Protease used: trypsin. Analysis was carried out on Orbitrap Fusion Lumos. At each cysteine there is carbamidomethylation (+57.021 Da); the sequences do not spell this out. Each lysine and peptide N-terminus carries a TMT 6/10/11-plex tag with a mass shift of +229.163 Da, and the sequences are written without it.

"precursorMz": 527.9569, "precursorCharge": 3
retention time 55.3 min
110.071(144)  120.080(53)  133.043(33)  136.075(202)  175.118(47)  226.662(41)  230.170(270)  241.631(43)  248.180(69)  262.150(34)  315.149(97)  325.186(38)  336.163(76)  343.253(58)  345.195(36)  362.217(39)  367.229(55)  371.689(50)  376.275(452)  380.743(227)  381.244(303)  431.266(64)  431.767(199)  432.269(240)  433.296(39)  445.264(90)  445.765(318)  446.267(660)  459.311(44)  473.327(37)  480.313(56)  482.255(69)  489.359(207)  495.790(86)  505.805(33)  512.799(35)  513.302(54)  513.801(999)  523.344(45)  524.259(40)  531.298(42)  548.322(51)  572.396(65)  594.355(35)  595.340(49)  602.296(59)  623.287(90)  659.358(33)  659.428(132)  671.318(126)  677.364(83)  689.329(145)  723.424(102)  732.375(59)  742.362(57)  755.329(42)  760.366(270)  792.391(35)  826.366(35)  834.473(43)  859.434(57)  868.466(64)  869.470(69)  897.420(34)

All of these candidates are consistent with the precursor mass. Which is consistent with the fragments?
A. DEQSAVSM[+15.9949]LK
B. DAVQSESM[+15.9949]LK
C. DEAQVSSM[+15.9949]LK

DEQSAVSM[+15.9949]LK, option A.

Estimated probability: 99%
Assigned peaks:
* 376.28 = y(1)
* 230.17 = cleaved tag
* 760.37 = b(5)
* 489.36 = y(2)
* 689.33 = b(4)
* 659.43 = y(4)-CH4SO
* 671.32 = b(4)-H2O
* 723.42 = y(4)
* 572.40 = y(3)-CH4SO
* 602.30 = b(3)
* 732.38 = a(5)
* 859.43 = b(6)
* 742.36 = b(5)-H2O
* 362.22 = y(4)²⁺
* 345.20 = b(1)